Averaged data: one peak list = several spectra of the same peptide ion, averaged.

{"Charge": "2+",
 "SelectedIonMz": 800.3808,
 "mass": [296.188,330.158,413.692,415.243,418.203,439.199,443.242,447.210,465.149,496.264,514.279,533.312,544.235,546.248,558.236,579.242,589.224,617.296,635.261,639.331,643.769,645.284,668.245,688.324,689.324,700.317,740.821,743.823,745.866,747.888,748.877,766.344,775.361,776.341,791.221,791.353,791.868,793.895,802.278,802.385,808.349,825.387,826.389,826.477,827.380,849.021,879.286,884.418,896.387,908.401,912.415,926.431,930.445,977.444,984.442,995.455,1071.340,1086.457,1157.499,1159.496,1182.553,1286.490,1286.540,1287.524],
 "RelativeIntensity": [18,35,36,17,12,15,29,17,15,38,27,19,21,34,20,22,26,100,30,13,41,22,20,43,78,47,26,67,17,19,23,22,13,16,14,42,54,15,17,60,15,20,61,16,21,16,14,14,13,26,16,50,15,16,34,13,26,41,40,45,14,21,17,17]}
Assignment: LSLEAC[Carbamidomethyl]THAAQNER
Reliability: 99%
Elemental formula: C64H106N22O24S
Calculated mass: 1598.7471 Da
Matched intensity: 52%
Bond coverage: 11 of 13
Order not fixed by the main ion series: N12-R14
Fragment matches: b3-H2O = 296.19, internal SLE = 330.16, y3 = 418.20, b4 = 443.24, b5-H2O = 496.26, b5 = 514.28, y4 = 546.25, y10 2+ = 579.24, y5 = 617.30, y11-NH3 2+ = 635.26, y11 2+ = 643.77, y6 = 688.32, y12 2+ = 700.32, y13 2+ = 743.82, b7 = 775.36, prec-H2O 2+ = 791.35, prec-NH3 2+ = 791.87, y7-NH3 = 808.35, y7 = 825.39, a8 = 884.42, y8-H2O = 908.40, b8 = 912.42, y8 = 926.43, y9 = 1086.46, y10 = 1157.50, b11 = 1182.55, y11 = 1286.54, y11 isotope = 1287.52

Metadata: The analysed material came from Zea mays. Precursor fragmentation: CID.